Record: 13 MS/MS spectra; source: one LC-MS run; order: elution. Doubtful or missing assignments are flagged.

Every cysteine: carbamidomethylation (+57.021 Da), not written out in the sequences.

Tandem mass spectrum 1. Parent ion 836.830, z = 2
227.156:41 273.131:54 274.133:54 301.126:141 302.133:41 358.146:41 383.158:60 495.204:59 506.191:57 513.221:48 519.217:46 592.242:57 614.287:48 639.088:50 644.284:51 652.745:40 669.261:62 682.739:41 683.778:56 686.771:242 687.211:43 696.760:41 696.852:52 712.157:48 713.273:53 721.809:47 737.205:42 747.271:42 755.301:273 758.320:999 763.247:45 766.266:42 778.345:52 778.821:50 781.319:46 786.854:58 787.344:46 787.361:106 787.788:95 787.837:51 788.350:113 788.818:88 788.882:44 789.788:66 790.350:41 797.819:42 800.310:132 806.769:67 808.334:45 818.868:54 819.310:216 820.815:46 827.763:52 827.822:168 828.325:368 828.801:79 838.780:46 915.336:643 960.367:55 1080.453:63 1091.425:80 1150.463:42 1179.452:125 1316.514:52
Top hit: YHGHSMSDPGVSY(+79.97)R (prob. 0.80); alternatively YHGHSMSDPGVS(+79.97)YR (prob. 0.20)
Precursor neutral mass: 1671.645 Da
Explained peaks, assuming the first:
a2	273.13
b2	301.13
b3	358.15
b4	495.20
y12 2+	686.77
b6	713.27
y13 2+	755.30
y6	758.32
parent-H3PO4 2+	787.84
b7	800.31
parent-H2O 2+	827.82
parent-NH3 2+	828.33
b8	915.34
y8	960.37
y9	1091.43
b11-H2O	1150.46

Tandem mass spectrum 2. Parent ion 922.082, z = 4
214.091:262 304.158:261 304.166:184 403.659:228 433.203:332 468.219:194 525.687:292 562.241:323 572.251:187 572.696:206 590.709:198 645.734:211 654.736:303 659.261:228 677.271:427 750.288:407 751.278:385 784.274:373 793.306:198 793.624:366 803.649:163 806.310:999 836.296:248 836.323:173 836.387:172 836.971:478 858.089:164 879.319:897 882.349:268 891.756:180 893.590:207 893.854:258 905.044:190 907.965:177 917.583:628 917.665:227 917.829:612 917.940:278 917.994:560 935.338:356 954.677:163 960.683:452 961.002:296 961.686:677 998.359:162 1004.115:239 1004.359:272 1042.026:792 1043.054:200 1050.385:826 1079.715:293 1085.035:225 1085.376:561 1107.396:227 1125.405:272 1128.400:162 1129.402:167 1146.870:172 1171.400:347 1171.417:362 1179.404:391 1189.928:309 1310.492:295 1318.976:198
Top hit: M(+15.99)HNLHGTKPPPS(+79.97)EGS(+79.97)DEEEEEEDEEDEEER (prob. 0.35); alternatively M(+15.99)HNLHGT(+79.97)KPPPSEGS(+79.97)DEEEEEEDEEDEEER (prob. 0.30); alternatively M(+15.99)HNLHGT(+79.97)KPPPS(+79.97)EGSDEEEEEEDEEDEEER (prob. 0.25)
Precursor neutral mass: 3684.299 Da
Explained peaks, assuming the first:
y2	304.16
y6 2+	403.66
y3	433.20
y8 2+	525.69
y4	562.24
y10-H2O 2+	645.73
y10 2+	654.74
y5-H2O	659.26
y5	677.27
b19 3+	750.29
b20 3+	793.31
y6	806.31
b21 3+	836.30
b22 3+	879.32
b16-H3PO4 2+	882.35
parent-H2O 4+	917.58
b23 3+	917.67
parent-NH3 4+	917.83
b23 3+ isotope	917.99
b24 3+	960.68
b26 3+	1042.03
y8	1050.39
b27 3+	1085.04
b27 3+ isotope	1085.38
y18 2+	1146.87

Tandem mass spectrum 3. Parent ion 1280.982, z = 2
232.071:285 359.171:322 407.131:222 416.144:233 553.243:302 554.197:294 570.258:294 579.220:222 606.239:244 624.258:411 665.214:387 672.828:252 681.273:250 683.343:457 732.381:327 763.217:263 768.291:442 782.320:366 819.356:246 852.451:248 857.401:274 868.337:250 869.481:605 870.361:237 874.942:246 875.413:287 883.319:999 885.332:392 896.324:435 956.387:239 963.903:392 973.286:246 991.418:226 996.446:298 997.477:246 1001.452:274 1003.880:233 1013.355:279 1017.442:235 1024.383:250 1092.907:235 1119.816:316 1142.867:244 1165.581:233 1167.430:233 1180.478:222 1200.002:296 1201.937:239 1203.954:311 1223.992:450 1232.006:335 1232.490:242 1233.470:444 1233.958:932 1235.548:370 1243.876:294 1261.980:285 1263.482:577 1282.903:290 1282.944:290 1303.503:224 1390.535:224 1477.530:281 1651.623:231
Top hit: AFCASSGSDSGGSSSSSSSSINS(+79.97)PDR (prob. 0.90)
Backbone bonds with an ion: 5 of 25; Precursor neutral mass: 2559.949 Da
Explained peaks:
y4	554.20
y5-H3PO4	570.26
y6-H3PO4	683.34
b8	768.29
y8-H3PO4	857.40
b9	883.32
y21-H2O 2+	1003.88
y12	1303.50
y13	1390.54

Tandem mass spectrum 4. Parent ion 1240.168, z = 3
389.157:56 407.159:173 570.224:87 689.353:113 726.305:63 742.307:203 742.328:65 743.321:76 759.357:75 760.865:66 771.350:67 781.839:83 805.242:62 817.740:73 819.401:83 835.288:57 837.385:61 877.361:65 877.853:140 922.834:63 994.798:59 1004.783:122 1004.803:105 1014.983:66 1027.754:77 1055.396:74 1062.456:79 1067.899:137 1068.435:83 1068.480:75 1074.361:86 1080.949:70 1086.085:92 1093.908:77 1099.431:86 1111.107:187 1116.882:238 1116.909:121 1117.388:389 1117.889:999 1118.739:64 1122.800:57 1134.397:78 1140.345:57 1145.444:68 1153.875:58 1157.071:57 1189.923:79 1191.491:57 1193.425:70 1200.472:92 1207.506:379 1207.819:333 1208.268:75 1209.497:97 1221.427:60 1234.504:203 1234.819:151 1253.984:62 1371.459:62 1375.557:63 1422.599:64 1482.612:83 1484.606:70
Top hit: S(+79.97)VSDPVEDKKEQESDEEEEEEEEDEPSGATTR (prob. 0.40); alternatively SVS(+79.97)DPVEDKKEQESDEEEEEEEEDEPSGATTR (prob. 0.15); alternatively anything else (prob. 0.45)
Precursor neutral mass: 3717.482 Da
Explained peaks, assuming the first:
y7	689.35
b15 2+	877.36
y10	1062.46
y11	1191.49
parent-H3PO4 3+	1207.51
b12	1422.60

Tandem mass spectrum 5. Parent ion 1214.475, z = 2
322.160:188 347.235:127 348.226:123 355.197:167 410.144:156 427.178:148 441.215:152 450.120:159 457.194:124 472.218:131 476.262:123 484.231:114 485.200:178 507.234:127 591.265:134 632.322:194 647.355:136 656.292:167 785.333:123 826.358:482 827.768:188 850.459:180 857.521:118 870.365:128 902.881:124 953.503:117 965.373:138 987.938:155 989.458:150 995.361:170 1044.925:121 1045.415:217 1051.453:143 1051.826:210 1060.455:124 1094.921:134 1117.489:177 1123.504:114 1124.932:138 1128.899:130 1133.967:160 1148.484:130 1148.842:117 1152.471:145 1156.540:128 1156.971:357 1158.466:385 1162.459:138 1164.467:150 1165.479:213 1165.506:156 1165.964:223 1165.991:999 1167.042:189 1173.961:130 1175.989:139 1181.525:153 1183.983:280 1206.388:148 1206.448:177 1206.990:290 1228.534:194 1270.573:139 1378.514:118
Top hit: NKS(+79.97)ESQCDEDGM(+15.99)TSSLSESLK (prob. 0.75); alternatively NKSES(+79.97)QCDEDGM(+15.99)TSSLSESLK (prob. 0.15); alternatively anything else (prob. 0.10)
Precursor neutral mass: 2426.935 Da
Explained peaks, assuming the first:
y3	347.24
b3	410.14
b4-H3PO4	441.22
y4	476.26
b6-H3PO4	656.29
y8	850.46
parent-H3PO4 2+	1165.48
y12	1270.57

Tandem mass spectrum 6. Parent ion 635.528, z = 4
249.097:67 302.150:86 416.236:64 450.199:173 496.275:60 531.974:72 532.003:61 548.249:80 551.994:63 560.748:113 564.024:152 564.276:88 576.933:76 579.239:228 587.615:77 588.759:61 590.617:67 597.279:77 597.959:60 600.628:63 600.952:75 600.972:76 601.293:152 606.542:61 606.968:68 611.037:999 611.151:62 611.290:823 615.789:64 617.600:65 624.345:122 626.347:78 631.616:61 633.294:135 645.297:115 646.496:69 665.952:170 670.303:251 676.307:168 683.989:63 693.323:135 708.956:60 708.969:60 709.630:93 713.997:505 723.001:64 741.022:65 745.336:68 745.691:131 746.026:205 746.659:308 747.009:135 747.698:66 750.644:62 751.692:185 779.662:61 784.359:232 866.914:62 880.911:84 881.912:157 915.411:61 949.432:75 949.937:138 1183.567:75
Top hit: GMIIEHEGDRPSS(+79.97)KTEIEMDGK (prob. 0.35); alternatively GMIIEHEGDRPS(+79.97)SKTEIEMDGK (prob. 0.30); alternatively GMIIEHEGDRPSSKT(+79.97)EIEMDGK (prob. 0.25)
Precursor neutral mass: 2538.083 Da
Explained peaks, assuming the first:
b3	302.15
y4	450.20
y5	579.24
parent-H3PO4 4+	611.04
parent-H3PO4 4+ isotope	611.29
y17 3+	665.95
y18 3+	708.97
y19 3+	746.66
y20 3+	784.36
y16-H3PO4 2+	880.91
b16-H2O 2+	915.41
y17-H3PO4 2+	949.43
y17-H3PO4 2+ isotope	949.94

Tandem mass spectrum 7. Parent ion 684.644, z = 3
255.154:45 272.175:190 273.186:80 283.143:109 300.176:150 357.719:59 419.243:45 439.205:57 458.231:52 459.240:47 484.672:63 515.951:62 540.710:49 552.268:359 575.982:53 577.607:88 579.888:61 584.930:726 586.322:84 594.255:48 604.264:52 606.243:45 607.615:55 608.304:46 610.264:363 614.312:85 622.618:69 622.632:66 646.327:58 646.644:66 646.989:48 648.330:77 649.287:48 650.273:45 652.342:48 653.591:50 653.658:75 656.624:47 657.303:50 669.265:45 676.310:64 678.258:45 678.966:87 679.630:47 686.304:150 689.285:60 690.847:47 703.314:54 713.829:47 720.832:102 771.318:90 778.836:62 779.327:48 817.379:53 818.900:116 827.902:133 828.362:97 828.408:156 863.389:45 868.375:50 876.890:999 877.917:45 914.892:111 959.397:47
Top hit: WLPVQES(+79.97)STDDKKPGER (prob. 0.40); alternatively WLPVQESS(+79.97)TDDKKPGER (prob. 0.30); alternatively WLPVQESST(+79.97)DDKKPGER (prob. 0.15)
Precursor neutral mass: 2050.910 Da
Explained peaks, assuming the first:
a2	272.18
b2	300.18
y6 2+	357.72
y4	458.23
y15 3+	584.93
y5	586.32
y11 2+	650.27
parent-NH3 3+	678.97
y13 2+	778.84
y15-H3PO4 2+	827.90
y14 2+	828.36
y15-H3PO4 2+ isotope	828.41
y15-NH3 2+	868.38
y15 2+	876.89

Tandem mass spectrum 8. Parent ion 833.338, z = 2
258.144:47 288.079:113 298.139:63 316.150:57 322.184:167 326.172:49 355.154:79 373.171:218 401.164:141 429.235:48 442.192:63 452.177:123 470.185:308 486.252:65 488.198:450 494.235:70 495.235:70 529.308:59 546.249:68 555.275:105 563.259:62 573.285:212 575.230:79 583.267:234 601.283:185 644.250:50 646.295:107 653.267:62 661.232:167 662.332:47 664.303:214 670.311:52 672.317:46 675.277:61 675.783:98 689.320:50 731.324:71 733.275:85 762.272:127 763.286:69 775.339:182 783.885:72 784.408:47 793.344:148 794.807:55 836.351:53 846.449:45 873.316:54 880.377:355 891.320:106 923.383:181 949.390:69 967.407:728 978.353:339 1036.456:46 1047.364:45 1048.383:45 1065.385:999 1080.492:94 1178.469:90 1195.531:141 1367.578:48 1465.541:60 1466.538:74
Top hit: SLGDDISSETS(+79.97)GDFR (prob. 0.99)
Backbone bonds with an ion: 11 of 14; Precursor neutral mass: 1664.661 Da
Explained peaks:
b3	258.14
int. GDD	288.08
int. DIS-H2O	298.14
int. DIS	316.15
y2	322.18
b4	373.17
int. LGDD	401.16
b5-H2O	470.19
b5	488.20
y4	494.24
y5-H3PO4	563.26
a6	573.29
b6-H2O	583.27
b6	601.28
y5	661.23
y6-H3PO4	664.30
y13 2+	733.28
y6	762.27
b8	775.34
y7-H3PO4	793.34
y7-H2O	873.32
y8-H3PO4	880.38
y7	891.32
y9-H3PO4	967.41
y8	978.35
y9	1065.39
y10-H3PO4	1080.49
y10	1178.47
y13-H3PO4	1367.58
y13	1465.54
y13 isotope	1466.54

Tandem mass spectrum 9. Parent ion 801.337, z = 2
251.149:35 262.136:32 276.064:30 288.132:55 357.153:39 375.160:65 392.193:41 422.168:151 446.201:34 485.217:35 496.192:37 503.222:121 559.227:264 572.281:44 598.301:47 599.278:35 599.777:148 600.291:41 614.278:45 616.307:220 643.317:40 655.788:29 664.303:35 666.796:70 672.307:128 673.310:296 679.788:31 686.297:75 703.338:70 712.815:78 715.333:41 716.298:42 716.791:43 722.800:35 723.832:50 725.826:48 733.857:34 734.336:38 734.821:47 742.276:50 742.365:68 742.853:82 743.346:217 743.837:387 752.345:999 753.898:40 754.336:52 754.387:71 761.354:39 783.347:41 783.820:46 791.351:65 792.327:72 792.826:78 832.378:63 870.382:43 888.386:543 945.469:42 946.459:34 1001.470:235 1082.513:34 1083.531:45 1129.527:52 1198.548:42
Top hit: GTFS(+79.97)QLSELHCDK (prob. 0.99)
Backbone bonds with an ion: 7 of 12; Precursor neutral mass: 1600.659 Da
Explained peaks:
int. LH	251.15
y2	262.14
int. CD	276.06
b3-H2O	288.13
b4-H3PO4	375.16
y3	422.17
b5-H3PO4	503.22
y4	559.23
y10-H3PO4 2+	599.78
b6-H3PO4	616.31
y5	672.31
y11-H3PO4 2+	673.31
b7-H3PO4	703.34
y12-H3PO4 2+	723.83
parent-H3PO4 2+	752.35
y6-H2O	783.35
parent-H2O 2+	792.33
parent-NH3 2+	792.83
b8-H3PO4	832.38
y7-H2O	870.38
y7	888.39
b9-H3PO4	945.47
y8	1001.47
b10-H3PO4	1082.51
y9	1129.53
y10-H3PO4	1198.55

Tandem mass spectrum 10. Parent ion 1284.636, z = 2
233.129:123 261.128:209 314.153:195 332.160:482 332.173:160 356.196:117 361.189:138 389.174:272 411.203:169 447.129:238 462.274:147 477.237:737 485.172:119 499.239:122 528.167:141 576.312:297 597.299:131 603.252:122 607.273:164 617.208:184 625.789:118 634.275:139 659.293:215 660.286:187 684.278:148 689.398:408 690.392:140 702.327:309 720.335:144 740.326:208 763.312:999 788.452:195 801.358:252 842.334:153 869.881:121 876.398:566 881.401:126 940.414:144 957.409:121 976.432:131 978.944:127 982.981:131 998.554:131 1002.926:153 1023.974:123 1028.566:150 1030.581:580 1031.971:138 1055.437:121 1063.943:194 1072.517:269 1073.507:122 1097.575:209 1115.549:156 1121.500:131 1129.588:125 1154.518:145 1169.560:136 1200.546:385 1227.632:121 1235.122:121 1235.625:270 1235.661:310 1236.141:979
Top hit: VLEDSDLKKS(+79.97)DIDEIVLVGGSTR (prob. 0.90)
Backbone bonds with an ion: 8 of 22; Precursor neutral mass: 2567.257 Da
Explained peaks:
y5	477.24
y6	576.31
b6	659.29
y7	689.40
y8	788.45
b9	1028.57
y10	1030.58
b10-H3PO4	1097.58
y21-H3PO4 2+	1129.59
y21-H2O 2+	1169.56
y22 2+	1235.12
y22 2+ isotope	1235.63
parent-H3PO4 2+	1235.66

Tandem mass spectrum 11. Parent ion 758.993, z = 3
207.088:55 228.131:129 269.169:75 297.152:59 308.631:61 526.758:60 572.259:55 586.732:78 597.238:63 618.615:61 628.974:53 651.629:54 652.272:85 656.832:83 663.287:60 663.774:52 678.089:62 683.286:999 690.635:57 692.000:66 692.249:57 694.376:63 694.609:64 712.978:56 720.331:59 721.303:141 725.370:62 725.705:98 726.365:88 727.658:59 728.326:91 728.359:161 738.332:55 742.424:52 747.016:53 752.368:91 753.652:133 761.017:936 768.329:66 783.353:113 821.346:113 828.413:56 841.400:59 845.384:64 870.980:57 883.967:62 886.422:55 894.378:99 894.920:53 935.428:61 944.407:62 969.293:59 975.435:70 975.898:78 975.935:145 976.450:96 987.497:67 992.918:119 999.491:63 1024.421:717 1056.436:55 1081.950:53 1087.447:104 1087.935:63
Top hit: INPYM(+15.99)SS(+79.97)PCHIEM(+15.99)ILTEK (prob. 0.45); alternatively INPYM(+15.99)SSPCHIEM(+15.99)ILT(+79.97)EK (prob. 0.15); alternatively anything else (prob. 0.40)
Precursor neutral mass: 2273.957 Da
Explained peaks, assuming the first:
b2	228.13
y16 3+	683.29
y17 3+	721.30
y12-H3PO4 2+	728.36
y12-H2O 2+	768.33
y14-H3PO4 2+	845.38
y14 2+	894.38
y16-H3PO4 2+	975.44
y15 2+	975.90
y16-H3PO4 2+ isotope	975.94
y16 2+	1024.42
b17-NH3 2+	1056.44

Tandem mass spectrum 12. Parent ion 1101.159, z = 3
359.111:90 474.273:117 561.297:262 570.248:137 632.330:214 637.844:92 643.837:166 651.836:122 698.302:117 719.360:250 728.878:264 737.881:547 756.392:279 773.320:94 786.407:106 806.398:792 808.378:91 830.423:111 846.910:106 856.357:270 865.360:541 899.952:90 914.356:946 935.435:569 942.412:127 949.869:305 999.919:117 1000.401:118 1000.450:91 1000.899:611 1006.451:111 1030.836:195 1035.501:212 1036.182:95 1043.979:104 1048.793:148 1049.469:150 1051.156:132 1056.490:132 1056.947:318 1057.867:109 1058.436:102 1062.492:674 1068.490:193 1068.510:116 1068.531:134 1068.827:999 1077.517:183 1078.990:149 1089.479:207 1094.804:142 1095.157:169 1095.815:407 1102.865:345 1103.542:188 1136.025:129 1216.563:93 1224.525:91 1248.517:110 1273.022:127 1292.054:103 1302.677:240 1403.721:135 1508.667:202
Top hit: GTQGPEQQHLLITAPSSS(+79.97)SS(+79.97)SLESSASALDR (prob. 0.15); alternatively GTQGPEQQHLLITAPSSS(+79.97)SSS(+79.97)LESSASALDR (prob. 0.15); alternatively GTQGPEQQHLLITAPSSSS(+79.97)S(+79.97)SLESSASALDR (prob. 0.10); alternatively GTQGPEQQHLLITAPSSSS(+79.97)SS(+79.97)LESSASALDR (prob. 0.10); alternatively anything else (prob. 0.50)
Precursor neutral mass: 3300.455 Da
Explained peaks, assuming the first:
y4	474.27
y5	561.30
b6	570.25
y6	632.33
b12 2+	651.84
b7	698.30
y7	719.36
b14-H2O 2+	728.88
b14 2+	737.88
y15-H3PO4 2+	773.32
b15 2+	786.41
y8	806.40
y17-H3PO4 2+	865.36
y17 2+	914.36
y9	935.44
y18 2+	949.87
y19 2+	1000.40
b19 2+	1000.45
y20 2+	1056.95
parent-H3PO4 3+	1068.49
parent-H2O 3+	1095.16
b23 2+	1248.52
b24 2+	1292.05
b12	1302.68
b13	1403.72

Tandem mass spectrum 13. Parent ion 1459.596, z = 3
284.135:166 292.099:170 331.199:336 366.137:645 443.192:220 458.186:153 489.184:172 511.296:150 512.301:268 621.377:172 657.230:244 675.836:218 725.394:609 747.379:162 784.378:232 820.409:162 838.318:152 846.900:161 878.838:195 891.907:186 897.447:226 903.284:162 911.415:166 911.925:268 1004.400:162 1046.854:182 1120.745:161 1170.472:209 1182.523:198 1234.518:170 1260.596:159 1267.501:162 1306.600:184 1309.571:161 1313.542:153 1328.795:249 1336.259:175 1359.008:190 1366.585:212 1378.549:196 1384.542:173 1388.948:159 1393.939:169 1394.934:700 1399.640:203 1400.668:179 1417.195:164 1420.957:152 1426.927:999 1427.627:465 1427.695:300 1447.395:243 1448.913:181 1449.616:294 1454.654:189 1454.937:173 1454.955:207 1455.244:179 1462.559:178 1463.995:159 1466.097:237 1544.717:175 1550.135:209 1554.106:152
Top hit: IIHFVDGDIMEEYS(+79.97)T(+79.97)EEEEEEEKEEQSTNSTLDPSK (prob. 0.20); alternatively IIHFVDGDIMEEY(+79.97)S(+79.97)TEEEEEEEKEEQSTNSTLDPSK (prob. 0.15); alternatively IIHFVDGDIMEEYS(+79.97)TEEEEEEEKEEQS(+79.97)TNSTLDPSK (prob. 0.10); alternatively IIHFVDGDIMEEY(+79.97)ST(+79.97)EEEEEEEKEEQSTNSTLDPSK (prob. 0.05); alternatively anything else (prob. 0.50)
Precursor neutral mass: 4375.766 Da
Explained peaks, assuming the first:
y3	331.20
b4	511.30
b6	725.39
y7	747.38
y15 2+	846.90
b8	897.45
y16 2+	911.42
y16 2+ isotope	911.93
y12	1306.60
b12	1399.64
parent-H3PO4 3+	1426.93
b23-H2O 2+	1462.56
b13-H2O	1544.72
y25 2+	1554.11

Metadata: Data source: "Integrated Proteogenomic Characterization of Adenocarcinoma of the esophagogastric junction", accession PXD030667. Organism(s): Homo sapiens. Proteins were cut into peptides with trypsin. Analysis was carried out on autoflex.